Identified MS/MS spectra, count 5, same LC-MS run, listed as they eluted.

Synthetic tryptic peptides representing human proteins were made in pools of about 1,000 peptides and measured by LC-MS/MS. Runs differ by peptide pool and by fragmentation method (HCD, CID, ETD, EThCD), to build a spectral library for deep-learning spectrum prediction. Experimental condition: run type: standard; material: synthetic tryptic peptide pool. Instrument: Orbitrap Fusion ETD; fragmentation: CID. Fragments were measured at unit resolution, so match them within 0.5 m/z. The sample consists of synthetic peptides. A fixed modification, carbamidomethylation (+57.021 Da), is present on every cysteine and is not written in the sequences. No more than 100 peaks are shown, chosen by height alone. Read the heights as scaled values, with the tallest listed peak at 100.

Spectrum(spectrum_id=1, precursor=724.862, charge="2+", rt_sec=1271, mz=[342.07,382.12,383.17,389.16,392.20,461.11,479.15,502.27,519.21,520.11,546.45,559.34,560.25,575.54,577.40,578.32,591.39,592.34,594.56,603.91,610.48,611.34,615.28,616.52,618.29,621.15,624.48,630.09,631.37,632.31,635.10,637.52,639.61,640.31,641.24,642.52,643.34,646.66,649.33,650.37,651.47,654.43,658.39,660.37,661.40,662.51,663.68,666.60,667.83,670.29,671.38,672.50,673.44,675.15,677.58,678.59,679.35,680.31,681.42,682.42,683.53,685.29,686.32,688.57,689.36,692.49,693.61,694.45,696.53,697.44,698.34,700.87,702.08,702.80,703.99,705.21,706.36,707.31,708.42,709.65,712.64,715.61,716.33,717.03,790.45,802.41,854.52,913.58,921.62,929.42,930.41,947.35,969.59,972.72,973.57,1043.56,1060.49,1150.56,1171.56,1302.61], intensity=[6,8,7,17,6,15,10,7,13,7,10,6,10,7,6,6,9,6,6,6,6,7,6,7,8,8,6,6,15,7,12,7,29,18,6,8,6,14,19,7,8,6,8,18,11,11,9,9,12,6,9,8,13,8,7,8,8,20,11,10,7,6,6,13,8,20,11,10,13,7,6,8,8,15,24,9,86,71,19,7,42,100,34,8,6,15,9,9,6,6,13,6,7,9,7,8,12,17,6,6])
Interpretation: GLQGYQEGNINQK, near certain
Interpreted peaks:
mz,ion
389.16,y3
673.44,y6
802.41,y7
930.41,y8
1150.56,y10
696.53,y12++
519.21,b5
947.35,b9
1060.49,b10
1302.61,b12
929.42,b9-H2O
1043.56,b10-NH3
715.61,prec-H2O++

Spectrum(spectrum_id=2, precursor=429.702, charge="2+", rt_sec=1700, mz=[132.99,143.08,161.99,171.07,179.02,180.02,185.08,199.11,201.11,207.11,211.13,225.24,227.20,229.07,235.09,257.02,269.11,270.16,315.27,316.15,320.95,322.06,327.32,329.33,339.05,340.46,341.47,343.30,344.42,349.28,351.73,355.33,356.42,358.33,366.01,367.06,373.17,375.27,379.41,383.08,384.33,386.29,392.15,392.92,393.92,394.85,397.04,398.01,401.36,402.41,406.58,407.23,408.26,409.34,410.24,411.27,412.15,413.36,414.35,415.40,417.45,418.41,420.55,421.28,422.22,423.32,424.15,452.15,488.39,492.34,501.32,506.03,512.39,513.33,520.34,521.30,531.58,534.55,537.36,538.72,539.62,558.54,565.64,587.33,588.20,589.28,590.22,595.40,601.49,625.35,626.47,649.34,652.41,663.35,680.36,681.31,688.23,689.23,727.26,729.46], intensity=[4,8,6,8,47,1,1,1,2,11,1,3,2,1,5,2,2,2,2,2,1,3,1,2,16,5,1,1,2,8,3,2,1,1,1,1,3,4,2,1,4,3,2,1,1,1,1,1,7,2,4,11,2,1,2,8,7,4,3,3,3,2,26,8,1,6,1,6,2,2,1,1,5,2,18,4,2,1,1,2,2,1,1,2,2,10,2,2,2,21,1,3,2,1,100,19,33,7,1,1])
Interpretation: GLVHLCC, near certain
Interpreted peaks:
mz,ion
179.02,y1
339.05,y2
452.15,y3
589.28,y4
688.23,y5
171.07,b2
270.16,b3
407.23,b4
520.34,b5
680.36,b6
143.08,a2
492.34,a5
420.55,prec-H2O++
408.26,b4 isotope
521.30,b5 isotope
590.22,y4 isotope
681.31,b6 isotope
689.23,y5 isotope

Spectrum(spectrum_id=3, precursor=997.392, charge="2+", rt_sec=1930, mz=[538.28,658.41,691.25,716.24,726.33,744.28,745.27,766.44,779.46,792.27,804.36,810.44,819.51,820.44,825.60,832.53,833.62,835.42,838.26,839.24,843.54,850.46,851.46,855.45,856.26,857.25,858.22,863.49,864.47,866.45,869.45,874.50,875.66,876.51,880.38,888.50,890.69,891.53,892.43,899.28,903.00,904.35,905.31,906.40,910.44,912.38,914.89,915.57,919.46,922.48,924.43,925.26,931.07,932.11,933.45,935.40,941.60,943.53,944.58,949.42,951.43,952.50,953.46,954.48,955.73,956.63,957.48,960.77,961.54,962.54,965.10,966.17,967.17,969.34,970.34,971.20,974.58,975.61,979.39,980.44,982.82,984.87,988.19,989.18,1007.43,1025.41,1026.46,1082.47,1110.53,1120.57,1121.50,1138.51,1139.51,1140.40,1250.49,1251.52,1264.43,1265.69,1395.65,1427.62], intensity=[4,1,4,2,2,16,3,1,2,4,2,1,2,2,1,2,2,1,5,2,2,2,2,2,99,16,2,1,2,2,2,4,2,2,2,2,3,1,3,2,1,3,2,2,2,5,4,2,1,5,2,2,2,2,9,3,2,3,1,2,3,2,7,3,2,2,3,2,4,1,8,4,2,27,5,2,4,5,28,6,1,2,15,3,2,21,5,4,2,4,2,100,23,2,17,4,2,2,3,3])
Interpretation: MDSHSGEPALLPCGTCDM(ox), near certain
Interpreted peaks:
mz,ion
856.26,y7
969.34,y8
1082.47,y9
1250.49,y11
874.50,y16++
744.28,b7
912.38,b9
1025.41,b10
1138.51,b11
1395.65,b13
838.26,y7-H2O
951.43,y8-H2O
726.33,b7-H2O
1120.57,b11-H2O
1110.53,a11
988.19,prec-H2O++
745.27,b7 isotope
839.24,y7-H2O isotope
857.25,y7 isotope
970.34,y8 isotope
1026.46,b10 isotope
1121.50,b11-H2O isotope
1139.51,b11 isotope
1251.52,y11 isotope

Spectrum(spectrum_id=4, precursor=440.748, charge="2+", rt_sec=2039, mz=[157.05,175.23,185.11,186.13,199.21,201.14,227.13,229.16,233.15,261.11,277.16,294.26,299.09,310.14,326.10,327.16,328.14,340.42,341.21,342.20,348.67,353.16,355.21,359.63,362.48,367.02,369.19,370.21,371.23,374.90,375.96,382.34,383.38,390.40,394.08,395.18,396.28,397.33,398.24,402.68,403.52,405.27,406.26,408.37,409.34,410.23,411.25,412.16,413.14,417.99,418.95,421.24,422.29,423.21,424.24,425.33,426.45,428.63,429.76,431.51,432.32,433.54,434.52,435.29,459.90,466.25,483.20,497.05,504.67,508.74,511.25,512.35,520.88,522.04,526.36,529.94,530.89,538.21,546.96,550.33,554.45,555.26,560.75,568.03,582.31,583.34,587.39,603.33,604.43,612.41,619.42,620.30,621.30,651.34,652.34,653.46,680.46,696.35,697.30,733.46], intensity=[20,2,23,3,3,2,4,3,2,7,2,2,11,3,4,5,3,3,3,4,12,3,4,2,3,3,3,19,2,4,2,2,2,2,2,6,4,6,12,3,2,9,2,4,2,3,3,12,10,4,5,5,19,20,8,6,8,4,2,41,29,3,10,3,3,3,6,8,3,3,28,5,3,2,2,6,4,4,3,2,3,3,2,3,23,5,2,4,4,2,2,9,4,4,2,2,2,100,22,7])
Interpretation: ALNALHLE, near certain
Interpreted peaks:
mz,ion
261.11,y2
398.24,y3
511.25,y4
582.31,y5
696.35,y6
348.67,y6++
405.27,y7++
185.11,b2
299.09,b3
370.21,b4
483.20,b5
620.30,b6
733.46,b7
353.16,b4-NH3
466.25,b5-NH3
603.33,b6-NH3
157.05,a2
431.51,prec-H2O++
371.23,b4 isotope
512.35,y4 isotope
583.34,y5 isotope
621.30,b6 isotope
697.30,y6 isotope

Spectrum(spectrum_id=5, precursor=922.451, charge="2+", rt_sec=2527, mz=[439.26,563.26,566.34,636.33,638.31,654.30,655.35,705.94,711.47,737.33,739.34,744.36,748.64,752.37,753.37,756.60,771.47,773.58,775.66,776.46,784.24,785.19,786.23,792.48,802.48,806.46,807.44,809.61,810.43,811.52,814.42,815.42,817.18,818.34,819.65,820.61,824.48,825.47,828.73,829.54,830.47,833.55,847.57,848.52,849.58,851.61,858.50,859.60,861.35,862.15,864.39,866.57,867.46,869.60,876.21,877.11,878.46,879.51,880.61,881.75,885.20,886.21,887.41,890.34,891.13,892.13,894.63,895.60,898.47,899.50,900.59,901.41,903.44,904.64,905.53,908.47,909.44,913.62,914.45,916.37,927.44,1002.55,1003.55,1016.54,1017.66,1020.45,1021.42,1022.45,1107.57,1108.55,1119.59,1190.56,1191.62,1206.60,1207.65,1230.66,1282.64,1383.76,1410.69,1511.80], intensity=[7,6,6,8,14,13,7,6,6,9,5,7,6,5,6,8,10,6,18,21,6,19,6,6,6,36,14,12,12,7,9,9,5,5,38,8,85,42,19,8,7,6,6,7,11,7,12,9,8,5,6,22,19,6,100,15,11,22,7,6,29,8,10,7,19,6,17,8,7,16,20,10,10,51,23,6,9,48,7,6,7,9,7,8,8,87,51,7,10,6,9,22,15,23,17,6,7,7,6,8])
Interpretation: IGETGPVGLPGEVGM(ox)TGSIG, very likely
Interpreted peaks:
mz,ion
638.31,y7
737.33,y8
1020.45,y11
1190.56,y13
654.30,b7
711.47,b8
824.48,b9
1107.57,b12
1206.60,b13
1410.69,b15
1511.80,b16
563.26,y6-H2O
636.33,b7-H2O
806.46,b9-H2O
903.44,b10-H2O
913.62,prec-H2O++
655.35,b7 isotope
807.44,b9-H2O isotope
825.47,b9 isotope
1021.42,y11 isotope
1108.55,b12 isotope
1191.62,y13 isotope
1207.65,b13 isotope